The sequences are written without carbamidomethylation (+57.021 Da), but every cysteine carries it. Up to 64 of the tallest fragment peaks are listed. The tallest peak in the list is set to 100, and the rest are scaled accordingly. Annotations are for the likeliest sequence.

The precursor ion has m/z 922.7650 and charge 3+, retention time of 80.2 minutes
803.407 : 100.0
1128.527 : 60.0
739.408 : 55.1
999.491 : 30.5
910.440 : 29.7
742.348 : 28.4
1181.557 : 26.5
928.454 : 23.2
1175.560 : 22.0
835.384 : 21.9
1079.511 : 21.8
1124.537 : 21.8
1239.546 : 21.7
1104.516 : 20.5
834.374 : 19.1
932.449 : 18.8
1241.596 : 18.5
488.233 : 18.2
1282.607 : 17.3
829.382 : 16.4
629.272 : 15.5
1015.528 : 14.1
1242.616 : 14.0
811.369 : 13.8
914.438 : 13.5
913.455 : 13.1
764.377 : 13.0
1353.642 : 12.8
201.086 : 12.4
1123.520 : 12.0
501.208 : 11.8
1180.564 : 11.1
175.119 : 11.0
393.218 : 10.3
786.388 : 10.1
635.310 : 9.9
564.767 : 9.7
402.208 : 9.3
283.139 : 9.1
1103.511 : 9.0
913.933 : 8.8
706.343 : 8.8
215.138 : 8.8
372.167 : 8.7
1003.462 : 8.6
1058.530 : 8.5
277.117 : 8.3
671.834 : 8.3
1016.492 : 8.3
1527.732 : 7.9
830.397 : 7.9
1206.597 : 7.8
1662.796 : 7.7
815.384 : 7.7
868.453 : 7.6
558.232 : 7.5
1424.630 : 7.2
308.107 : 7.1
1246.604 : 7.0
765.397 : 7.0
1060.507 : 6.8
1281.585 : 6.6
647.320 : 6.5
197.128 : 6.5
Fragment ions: 197.128 -> IT-H2O internal | 201.086 -> AE internal | 215.138 -> IT internal | 277.117 -> FE internal | 283.139 -> PAN internal | 308.107 -> CF internal | 372.167 -> b3 | 393.218 -> y3 | 402.208 -> y7^2 | 501.208 -> b4 | 558.232 -> YHEQ internal | 564.767 -> b10^2 | 629.272 -> b5 | 635.310 -> y5 | 671.834 -> b12^2 | 706.343 -> y6 | 739.408 -> y7-CH4SO | 742.348 -> b6 | 764.377 -> b14^2 | 786.388 -> y7-NH3 | 803.407 -> y7 | 811.369 -> b7-H2O | 829.382 -> b7 | 835.384 -> b15-H2O^2 | 868.453 -> y8-CH4SO | 910.440 -> b8-H2O | 914.438 -> y8-H2O | 928.454 -> b8 | 932.449 -> y8 | 999.491 -> b9 | 1060.507 -> y19-H2O^2 | 1079.511 -> y9 | 1123.520 -> b20^2 | 1124.537 -> y20-H2O^2 | 1128.527 -> b10 | 1239.546 -> y10 | 1241.596 -> b11 | 1424.630 -> y12 | 1527.732 -> b14
Call: AYHEQLSVAEITNACFEPANQM(ox)VK (99%)
Theoretical neutral mass: 2765.2789 Da
Mass error: -2.1 ppm
Share of listed intensity explained: 70%
Backbone bonds with an ion: 18 of 23
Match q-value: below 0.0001
Measured neutral mass: 2765.273 Da
Residues whose order the peaks leave open: A1-H3, N13-A14, M22-K24

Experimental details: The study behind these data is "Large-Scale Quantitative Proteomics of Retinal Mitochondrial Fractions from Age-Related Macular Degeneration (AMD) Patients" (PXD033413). The sample originates from Homo sapiens. Sample details: material: retinal pigment epithelium, organelle-enriched fraction; clinical group: early AMD (Minnesota Grading System stage 2). Digestion protease: trypsin. Mass spectrometer used: Orbitrap Fusion Lumos.